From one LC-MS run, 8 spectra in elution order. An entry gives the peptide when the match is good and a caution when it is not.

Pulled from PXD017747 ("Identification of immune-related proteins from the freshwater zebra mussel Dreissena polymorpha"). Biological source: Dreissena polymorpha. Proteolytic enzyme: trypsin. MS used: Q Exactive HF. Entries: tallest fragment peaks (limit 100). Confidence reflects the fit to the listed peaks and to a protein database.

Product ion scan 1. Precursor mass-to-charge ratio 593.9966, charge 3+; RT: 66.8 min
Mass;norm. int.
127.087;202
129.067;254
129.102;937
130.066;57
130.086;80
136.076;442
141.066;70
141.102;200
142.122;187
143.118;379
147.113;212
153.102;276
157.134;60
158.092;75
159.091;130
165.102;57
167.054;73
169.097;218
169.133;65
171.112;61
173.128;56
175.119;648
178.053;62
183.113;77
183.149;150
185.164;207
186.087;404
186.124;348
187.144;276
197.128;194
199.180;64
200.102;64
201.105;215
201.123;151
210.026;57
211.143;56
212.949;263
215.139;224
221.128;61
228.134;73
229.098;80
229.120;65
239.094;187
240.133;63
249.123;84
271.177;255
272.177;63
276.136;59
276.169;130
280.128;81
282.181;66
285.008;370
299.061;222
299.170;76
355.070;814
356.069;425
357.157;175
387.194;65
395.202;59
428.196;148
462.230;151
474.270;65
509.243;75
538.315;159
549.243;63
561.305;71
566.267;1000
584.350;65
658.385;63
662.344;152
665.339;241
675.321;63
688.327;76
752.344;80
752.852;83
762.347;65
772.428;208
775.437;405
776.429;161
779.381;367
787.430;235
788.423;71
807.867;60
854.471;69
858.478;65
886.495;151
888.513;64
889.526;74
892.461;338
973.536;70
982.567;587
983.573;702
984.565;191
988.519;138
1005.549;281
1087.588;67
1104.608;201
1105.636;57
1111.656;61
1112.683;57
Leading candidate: ITFEK(cam)VILNVGNGYR
Conf.: about even, 60%
Lower-ranked matches: ITFE(cam)KVILNVGNGYR [less likely, 10%]
The peaks do not settle the modification site.
Peak annotations, taking the likeliest candidate:
- 175.119: y1 +R
- 395.202: y3 +GY
- 509.243: y4 +N
- 566.267: y5 +G
- 665.339: y6 +V
- 779.381: y7 +N
- 892.461: y8 +L
- 1005.549: y9 +I
- 1104.608: y10 +V
- 215.139: b2 +IT
- 775.437: b6
- 888.513: b7 +I
- 158.092: y1-NH3
- 549.243: y5-NH3
- 762.347: y7-NH3
- 988.519: y9-NH3
- 1087.588: y10-NH3
- 197.128: b2-H2O
- 983.573: b8-H2O
- 984.565: b8-NH3
- 187.144: a2
- 561.305: internal FEK(cam)V
- 136.076: Y immonium

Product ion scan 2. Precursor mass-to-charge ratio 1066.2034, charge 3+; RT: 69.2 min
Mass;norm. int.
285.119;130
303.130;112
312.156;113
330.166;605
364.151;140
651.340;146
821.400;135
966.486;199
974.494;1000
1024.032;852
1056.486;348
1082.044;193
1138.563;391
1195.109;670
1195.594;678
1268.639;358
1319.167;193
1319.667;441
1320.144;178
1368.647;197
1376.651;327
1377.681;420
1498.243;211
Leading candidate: TVELDTFLNDVPVQHREVQGHESELFR as its M+2 isotope
Conf.: highly likely, 90%
Explained intensity: 61%
Peak annotations:
- 651.340: y5
- 974.494: y16++
- 1024.032: y17++ +V
- 1138.563: y19++ +ND
- 1195.109: y20++ +L
- 1268.639: y21++ +F
- 1319.167: y22++ +T
- 330.166: b3 +TVE
- 312.156: b3-H2O
- 364.151: internal DTF
- 1319.667: y22++ M+1

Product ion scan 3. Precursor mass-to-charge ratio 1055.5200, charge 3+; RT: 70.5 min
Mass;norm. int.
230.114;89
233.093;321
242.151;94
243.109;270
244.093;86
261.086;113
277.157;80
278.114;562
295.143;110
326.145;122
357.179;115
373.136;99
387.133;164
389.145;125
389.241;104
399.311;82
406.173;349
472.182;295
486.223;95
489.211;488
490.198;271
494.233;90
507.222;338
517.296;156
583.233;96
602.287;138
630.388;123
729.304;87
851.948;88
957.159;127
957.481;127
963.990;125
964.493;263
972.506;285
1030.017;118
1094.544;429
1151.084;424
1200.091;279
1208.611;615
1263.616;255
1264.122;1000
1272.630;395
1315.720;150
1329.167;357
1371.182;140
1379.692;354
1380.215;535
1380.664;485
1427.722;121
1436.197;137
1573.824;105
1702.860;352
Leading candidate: YNQTIQDLEDQLEEEESGRQKLQLEK as its M+1 isotope
Conf.: almost certain, 99%
Explained intensity: 76%
Species: Dreissena polymorpha
Peak annotations:
- 389.241: y3 +LEK
- 517.296: y4 +Q
- 630.388: y5 +L
- 1315.720: y11
- 1573.824: y13 +EE
- 1702.860: y14 +E
- 972.506: y16++ +QL
- 1030.017: y17++ +D
- 1094.544: y18++ +E
- 1151.084: y19++ +L
- 1208.611: y20++ +D
- 1272.630: y21++ +Q
- 1329.167: y22++ +I
- 1379.692: y23++ +T
- 278.114: b2 +YN
- 406.173: b3 +Q
- 507.222: b4 +T
- 963.990: y16-NH3++
- 1200.091: y20-NH3++
- 1263.616: y21-H2O++
- 1264.122: y21-NH3++
- 1371.182: y23-NH3++
- 261.086: b2-NH3
- 389.145: b3-NH3
- 489.211: b4-H2O
- 490.198: b4-NH3
- 602.287: b5-H2O
- 1436.197: b24-NH3++
- 230.114: internal QT
- 242.151: internal IQ
- 243.109: internal NQ
- 244.093: internal QD
- 357.179: internal IQD
- 373.136: internal EDQ
- 486.223: internal QDLE
- 964.493: y16-NH3++ M+1

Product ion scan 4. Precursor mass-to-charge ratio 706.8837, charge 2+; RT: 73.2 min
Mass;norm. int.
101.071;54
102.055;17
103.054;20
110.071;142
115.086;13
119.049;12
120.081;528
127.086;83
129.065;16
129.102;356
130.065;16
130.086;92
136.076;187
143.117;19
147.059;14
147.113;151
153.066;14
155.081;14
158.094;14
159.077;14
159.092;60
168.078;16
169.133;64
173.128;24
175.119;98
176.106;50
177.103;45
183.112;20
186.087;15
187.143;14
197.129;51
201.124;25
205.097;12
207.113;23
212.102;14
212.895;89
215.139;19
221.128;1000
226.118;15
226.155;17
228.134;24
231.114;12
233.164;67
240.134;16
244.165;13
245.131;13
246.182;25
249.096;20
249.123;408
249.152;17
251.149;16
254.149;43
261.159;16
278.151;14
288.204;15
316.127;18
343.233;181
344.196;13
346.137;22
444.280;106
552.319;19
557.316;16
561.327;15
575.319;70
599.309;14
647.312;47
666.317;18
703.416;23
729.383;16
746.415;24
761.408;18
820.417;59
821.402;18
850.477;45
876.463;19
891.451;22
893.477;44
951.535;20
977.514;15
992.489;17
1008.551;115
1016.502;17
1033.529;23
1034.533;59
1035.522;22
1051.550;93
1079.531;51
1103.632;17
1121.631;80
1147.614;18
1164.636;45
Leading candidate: TFLGTFK(carb)MTPVK
Conf.: highly likely, 90%
Explained intensity: 63%
Peak annotations:
- 147.113: y1 +K
- 246.182: y2 +V
- 343.233: y3 +P
- 444.280: y4 +T
- 575.319: y5 +M
- 746.415: y6 +K(carb)
- 893.477: y7 +F
- 1051.550: y9 +GT
- 1164.636: y10 +L
- 249.123: b2 +TF
- 129.102: y1-H2O
- 130.086: y1-NH3
- 557.316: y5-H2O
- 729.383: y6-NH3
- 876.463: y7-NH3
- 977.514: y8-NH3
- 1034.533: y9-NH3
- 1147.614: y10-NH3
- 231.114: b2-H2O
- 344.196: b3-H2O
- 221.128: a2
- 159.077: internal GT
- 169.133: internal PV-CO
- 197.129: internal PV
- 233.164: internal FL-CO
- 261.159: internal FL
- 120.081: F immonium

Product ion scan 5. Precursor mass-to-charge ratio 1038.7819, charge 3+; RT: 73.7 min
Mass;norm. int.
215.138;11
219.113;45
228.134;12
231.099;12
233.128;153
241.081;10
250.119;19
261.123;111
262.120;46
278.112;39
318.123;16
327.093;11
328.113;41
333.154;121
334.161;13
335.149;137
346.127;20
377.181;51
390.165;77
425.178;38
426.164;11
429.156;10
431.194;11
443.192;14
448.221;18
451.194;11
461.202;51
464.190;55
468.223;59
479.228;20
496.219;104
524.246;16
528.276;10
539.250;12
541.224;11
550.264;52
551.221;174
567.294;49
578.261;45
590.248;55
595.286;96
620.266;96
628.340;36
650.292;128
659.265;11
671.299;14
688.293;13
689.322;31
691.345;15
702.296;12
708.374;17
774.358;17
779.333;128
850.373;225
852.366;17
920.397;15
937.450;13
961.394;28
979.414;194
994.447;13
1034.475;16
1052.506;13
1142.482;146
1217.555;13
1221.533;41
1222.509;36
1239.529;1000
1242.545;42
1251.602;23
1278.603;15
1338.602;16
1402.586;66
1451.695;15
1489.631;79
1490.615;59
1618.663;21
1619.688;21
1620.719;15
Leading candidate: AFNYVIDNGGVDTEESYPYEAEVSEC(cam)R as its M+1 isotope
Conf.: highly likely, 95%
Lower-ranked matches: AFNYVIDN(deam)GGVDTEESYPYEAEVSEC(cam)R [less likely, 5%]
The extra dalton could be deamidation or an isotope peak.
Explained intensity: 85%
Peak annotations, taking the likeliest candidate:
- 335.149: y2 +C(cam)R
- 464.190: y3 +E
- 551.221: y4 +S
- 650.292: y5 +V
- 779.333: y6 +E
- 390.165: y6++
- 850.373: y7 +A
- 979.414: y8 +E
- 1142.482: y9 +Y
- 1239.529: y10 +P
- 620.266: y10++
- 1402.586: y11 +Y
- 1489.631: y12 +S
- 1618.663: y13 +E
- 219.113: b2 +AF
- 333.154: b3 +N
- 496.219: b4 +Y
- 595.286: b5 +V
- 708.374: b6 +I
- 937.450: b8 +DN
- 994.447: b9 +G
- 318.123: y2-NH3
- 961.394: y8-H2O
- 1221.533: y10-H2O
- 1222.509: y10-NH3
- 578.261: b5-NH3
- 691.345: b6-NH3
- 920.397: b8-NH3
- 468.223: a4
- 567.294: a5
- 231.099: internal TE
- 233.128: internal YP-CO
- 250.119: internal NY-CO
- 261.123: internal YP
- 262.120: internal FN
- 278.112: internal NY
- 377.181: internal NYV
- 425.178: internal FNY
- 461.202: internal PYEA
- 524.246: internal FNYV
- 590.248: internal PYEAE

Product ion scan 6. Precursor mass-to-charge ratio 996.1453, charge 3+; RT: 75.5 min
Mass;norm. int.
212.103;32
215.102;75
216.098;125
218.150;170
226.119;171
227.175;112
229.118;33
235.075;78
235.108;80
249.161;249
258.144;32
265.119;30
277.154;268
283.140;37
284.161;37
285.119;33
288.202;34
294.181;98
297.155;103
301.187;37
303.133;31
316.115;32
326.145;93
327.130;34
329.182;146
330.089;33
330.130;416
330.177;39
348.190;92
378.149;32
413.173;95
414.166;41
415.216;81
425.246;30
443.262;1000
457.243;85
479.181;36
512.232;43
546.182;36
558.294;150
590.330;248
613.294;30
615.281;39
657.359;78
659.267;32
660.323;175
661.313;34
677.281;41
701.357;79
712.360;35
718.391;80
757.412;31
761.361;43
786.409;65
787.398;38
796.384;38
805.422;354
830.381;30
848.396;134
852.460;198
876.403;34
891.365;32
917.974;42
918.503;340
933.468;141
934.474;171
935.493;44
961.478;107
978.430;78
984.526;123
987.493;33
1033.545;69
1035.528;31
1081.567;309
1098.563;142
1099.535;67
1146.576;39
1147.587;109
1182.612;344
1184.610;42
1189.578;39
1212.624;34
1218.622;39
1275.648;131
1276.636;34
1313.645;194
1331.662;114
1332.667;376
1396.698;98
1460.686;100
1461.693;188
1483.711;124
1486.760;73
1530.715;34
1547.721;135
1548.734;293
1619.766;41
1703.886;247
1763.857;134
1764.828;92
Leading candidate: IYAEDPNN(deam)SFMPGAGPLLHLSTPETDAK
Conf.: about even, 40%
Lower-ranked matches: IYAEDPN(deam)NSFMPGAGPLLHLSTPETDAK [less likely, 30%]; IYAEDPNNSFMPGAGPLLHLSTPETDAK as its M+1 isotope [less likely, 20%]
The extra dalton could be deamidation or an isotope peak.
Species: Dreissena polymorpha
Peak annotations, taking the likeliest candidate:
- 218.150: y2 +AK
- 660.323: y6
- 761.361: y7 +T
- 848.396: y8 +S
- 961.478: y9 +L
- 1098.563: y10 +H
- 1703.886: y17
- 852.460: y17++
- 917.974: y18++ +M
- 277.154: b2 +IY
- 348.190: b3 +A
- 830.381: y8-H2O
- 1189.578: y23-NH3++
- 330.177: b3-H2O
- 249.161: a2

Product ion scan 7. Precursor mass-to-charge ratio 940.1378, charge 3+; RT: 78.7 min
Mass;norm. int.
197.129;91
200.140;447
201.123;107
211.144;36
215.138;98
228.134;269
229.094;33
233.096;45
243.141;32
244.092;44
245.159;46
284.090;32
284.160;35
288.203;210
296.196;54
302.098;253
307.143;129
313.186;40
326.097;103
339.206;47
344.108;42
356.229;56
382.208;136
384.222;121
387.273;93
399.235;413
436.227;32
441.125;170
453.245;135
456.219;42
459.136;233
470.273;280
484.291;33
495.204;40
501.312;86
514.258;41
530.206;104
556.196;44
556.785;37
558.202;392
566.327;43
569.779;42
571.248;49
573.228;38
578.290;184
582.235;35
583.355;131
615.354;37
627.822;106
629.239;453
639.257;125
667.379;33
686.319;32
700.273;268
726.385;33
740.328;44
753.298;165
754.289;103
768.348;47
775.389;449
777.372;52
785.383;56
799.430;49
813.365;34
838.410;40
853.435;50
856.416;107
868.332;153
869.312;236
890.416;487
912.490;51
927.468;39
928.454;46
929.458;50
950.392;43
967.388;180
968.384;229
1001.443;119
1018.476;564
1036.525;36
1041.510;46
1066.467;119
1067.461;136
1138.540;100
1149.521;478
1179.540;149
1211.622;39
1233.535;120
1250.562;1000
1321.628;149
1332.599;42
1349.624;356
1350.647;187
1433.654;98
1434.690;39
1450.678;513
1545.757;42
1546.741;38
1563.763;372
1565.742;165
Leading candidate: NIK(fo)ALTDAGNNVLTVTM(ox)QDC(cam)NNVIR
Conf.: less likely, 20%
Lower-ranked matches: NIKALTDAGNNVLTVT(fo)M(ox)QDC(cam)NNVIR [less likely, 10%]; NIKALTDAGNNVLT(fo)VTM(ox)QDC(cam)NNVIR [less likely, 5%]
The peaks do not settle the modification site.
Peak annotations, taking the likeliest candidate:
- 288.203: y2 +IR
- 387.273: y3 +V
- 501.312: y4 +N
- 615.354: y5 +N
- 775.389: y6 +C(cam)
- 890.416: y7 +D
- 1018.476: y8 +Q
- 228.134: b2 +NI
- 384.222: b3 +K(fo)
- 912.490: b9
- 484.291: y4-NH3
- 1001.443: y8-NH3
- 200.140: a2
- 356.229: a3
- 244.092: internal DAG

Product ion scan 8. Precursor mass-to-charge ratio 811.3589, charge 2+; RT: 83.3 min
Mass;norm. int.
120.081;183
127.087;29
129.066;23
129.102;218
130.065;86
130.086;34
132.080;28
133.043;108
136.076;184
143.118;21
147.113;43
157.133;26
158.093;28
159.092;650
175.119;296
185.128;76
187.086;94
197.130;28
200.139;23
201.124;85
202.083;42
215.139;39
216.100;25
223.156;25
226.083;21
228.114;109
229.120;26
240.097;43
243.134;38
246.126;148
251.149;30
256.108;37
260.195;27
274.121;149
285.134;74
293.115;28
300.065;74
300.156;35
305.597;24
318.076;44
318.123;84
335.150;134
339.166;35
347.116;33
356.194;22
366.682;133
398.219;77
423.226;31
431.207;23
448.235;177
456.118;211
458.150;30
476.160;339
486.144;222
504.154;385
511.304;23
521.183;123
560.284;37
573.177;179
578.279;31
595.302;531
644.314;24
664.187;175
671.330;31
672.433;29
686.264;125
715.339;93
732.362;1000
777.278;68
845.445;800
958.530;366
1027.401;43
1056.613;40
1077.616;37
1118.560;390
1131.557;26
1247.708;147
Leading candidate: C(pyrocam)SSWC(cam)IIHFLC(cam)R
Conf.: more likely than not, 70%
Peak annotations:
- 175.119: y1 +R
- 335.150: y2 +C(cam)
- 448.235: y3 +L
- 595.302: y4 +F
- 732.362: y5 +H
- 845.445: y6 +I
- 423.226: y6++
- 958.530: y7 +I
- 1118.560: y8 +C(cam)
- 318.076: b3 +C(pyrocam)SS
- 504.154: b4 +W
- 664.187: b5 +C(cam)
- 158.093: y1-NH3
- 318.123: y2-NH3
- 431.207: y3-NH3
- 578.279: y4-NH3
- 715.339: y5-NH3
- 644.314: y9-NH3++
- 300.065: b3-H2O
- 486.144: b4-H2O
- 476.160: a4
- 223.156: internal IH-CO
- 251.149: internal IH
- 256.108: internal SW-H2O
- 274.121: internal SW
- 285.134: internal HF
- 347.116: internal WC(cam)
- 398.219: internal IHF
- 511.304: internal IIHF
- 521.183: internal SSWC(cam)
- 120.081: F immonium
- 133.043: C(cam) immonium
- 159.092: W immonium